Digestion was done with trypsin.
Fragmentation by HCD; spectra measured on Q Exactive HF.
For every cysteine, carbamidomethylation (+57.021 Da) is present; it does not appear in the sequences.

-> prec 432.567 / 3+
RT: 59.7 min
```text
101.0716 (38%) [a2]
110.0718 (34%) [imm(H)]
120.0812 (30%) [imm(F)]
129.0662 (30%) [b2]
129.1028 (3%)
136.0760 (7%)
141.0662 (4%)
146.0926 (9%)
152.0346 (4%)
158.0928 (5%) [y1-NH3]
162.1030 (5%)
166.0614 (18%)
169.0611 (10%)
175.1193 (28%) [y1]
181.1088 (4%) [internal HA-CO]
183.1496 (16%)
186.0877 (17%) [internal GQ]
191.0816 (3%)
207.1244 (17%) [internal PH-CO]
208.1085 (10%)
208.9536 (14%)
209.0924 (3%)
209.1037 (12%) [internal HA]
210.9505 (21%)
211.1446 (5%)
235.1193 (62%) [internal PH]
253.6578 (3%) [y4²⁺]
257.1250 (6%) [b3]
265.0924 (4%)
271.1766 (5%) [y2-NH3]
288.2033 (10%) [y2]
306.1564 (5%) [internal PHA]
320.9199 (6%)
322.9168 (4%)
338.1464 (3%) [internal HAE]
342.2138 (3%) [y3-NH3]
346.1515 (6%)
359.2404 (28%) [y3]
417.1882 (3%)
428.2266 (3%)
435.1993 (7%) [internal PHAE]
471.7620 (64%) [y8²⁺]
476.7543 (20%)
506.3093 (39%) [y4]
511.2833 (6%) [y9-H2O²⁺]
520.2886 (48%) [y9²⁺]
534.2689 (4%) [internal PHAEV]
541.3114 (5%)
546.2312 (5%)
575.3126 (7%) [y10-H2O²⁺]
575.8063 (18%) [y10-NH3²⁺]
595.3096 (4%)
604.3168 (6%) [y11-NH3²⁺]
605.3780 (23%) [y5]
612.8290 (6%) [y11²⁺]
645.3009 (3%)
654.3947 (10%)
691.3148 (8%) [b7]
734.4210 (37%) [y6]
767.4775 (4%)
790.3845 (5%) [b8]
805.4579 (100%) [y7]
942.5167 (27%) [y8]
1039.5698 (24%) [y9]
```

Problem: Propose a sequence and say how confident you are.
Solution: AGQPHAEVFALR (prob. 99%)

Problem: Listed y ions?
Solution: y1, y2, y3, y4, y5, y6, y7, y8, y9 and y11.

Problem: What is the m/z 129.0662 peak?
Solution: m/z 129.0662 represents b2, namely the first 2 residues (AG), charge 1+.

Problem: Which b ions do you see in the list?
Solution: b2, b3, b7 and b8.

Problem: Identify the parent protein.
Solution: Riboflavin biosynthesis protein PYRD, chloroplastic (PYRD, Q8GWP5, Arabidopsis thaliana), residues 117 to 128 (not unique: other genes encoding it, 2).